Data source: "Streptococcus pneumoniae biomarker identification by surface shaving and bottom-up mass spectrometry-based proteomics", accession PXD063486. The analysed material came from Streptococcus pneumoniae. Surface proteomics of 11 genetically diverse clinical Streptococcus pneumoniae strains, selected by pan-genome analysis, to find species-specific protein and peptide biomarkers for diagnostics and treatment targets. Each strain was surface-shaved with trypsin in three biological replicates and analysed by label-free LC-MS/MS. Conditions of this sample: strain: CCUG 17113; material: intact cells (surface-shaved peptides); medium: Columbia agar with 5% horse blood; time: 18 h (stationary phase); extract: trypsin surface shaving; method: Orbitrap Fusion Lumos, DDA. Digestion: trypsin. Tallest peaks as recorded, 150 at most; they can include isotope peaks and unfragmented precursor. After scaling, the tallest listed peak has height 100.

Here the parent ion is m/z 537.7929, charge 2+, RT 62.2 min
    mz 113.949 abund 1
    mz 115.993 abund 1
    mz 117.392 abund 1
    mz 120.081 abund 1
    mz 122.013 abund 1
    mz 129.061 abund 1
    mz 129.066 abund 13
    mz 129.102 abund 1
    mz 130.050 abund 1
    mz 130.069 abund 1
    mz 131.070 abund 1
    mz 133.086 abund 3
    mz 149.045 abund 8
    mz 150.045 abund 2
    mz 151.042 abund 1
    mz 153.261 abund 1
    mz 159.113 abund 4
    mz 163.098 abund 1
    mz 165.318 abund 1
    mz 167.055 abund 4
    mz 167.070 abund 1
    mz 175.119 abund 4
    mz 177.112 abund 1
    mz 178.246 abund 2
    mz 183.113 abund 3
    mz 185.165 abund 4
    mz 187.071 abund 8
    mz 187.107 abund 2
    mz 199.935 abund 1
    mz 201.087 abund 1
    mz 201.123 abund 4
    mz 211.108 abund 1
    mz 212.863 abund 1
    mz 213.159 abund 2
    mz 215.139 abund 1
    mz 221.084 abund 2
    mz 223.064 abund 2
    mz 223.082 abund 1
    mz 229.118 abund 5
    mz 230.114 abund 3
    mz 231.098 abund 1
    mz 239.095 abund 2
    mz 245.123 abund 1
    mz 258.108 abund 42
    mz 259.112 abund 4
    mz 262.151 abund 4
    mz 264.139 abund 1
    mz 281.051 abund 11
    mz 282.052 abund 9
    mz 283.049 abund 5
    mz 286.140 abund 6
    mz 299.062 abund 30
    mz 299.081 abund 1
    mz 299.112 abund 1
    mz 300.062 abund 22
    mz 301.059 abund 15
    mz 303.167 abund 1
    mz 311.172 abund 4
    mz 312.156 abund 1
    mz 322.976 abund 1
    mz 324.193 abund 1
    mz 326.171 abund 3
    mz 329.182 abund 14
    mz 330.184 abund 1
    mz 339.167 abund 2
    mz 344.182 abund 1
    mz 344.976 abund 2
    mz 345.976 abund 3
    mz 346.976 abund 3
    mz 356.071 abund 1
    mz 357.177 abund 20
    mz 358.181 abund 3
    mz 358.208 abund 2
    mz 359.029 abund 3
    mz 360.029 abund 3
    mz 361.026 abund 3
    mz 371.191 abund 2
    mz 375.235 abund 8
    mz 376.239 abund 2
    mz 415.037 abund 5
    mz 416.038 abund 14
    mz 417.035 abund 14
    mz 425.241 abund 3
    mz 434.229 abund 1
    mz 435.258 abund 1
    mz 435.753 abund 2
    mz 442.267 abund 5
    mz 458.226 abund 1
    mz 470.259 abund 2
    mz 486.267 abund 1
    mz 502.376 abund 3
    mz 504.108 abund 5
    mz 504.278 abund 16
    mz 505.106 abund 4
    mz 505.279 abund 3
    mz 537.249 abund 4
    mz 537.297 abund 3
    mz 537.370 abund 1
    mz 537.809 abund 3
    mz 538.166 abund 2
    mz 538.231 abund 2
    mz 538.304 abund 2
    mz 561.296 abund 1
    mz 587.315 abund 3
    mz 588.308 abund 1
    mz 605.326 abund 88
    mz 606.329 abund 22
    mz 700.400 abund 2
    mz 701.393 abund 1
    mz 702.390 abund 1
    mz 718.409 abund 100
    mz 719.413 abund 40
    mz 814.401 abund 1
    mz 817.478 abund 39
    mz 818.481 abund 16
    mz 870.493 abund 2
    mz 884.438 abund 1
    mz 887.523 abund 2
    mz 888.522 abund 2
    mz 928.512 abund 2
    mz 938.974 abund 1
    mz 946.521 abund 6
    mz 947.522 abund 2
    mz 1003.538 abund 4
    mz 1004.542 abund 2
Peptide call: AGEVITELSR
Conf.: 99%
Chemical formula: C45H79N13O17
Error: -0.4 ppm
Intensity explained: 67%
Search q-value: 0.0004
Order not fixed by the main ion series: none
Peak assignments: 129.07 b2+; 130.07 b2+ 13C; 175.12 y1+; 183.11 LS-H2O internal; 185.17 VI-CO internal; 187.07 GE internal; 201.12 LS internal; 211.11 EV-H2O internal; 213.16 VI internal; 215.14 IT internal; 229.12 EV internal; 230.11 a3+; 231.10 TE internal; 245.12 y2-NH3+; 258.11 b3+; 259.11 b3+ 13C; 262.15 y2+; 286.14 GEV internal; 303.17 y5++; 326.17 ITE-H2O internal; 329.18 a4+; 330.18 a4+ 13C; 339.17 b4-H2O+; 344.18 ITE internal; 357.18 b4+; 358.18 b4+ 13C; 358.21 y3-NH3+; 375.24 y3+; 376.24 y3+ 13C; 442.27 a5+; 470.26 b5+; 486.27 y4-H2O+; 504.28 y4+; 505.28 y4+ 13C; 587.32 y5-H2O+; 605.33 y5+; 606.33 y5+ 13C; 700.40 y6-H2O+; 718.41 y6+; 719.41 y6+ 13C; 817.48 y7+; 818.48 y7+ 13C; 928.51 y8-H2O+; 946.52 y8+; 947.52 y8+ 13C; 1003.54 y9+; 1004.54 y9+ 13C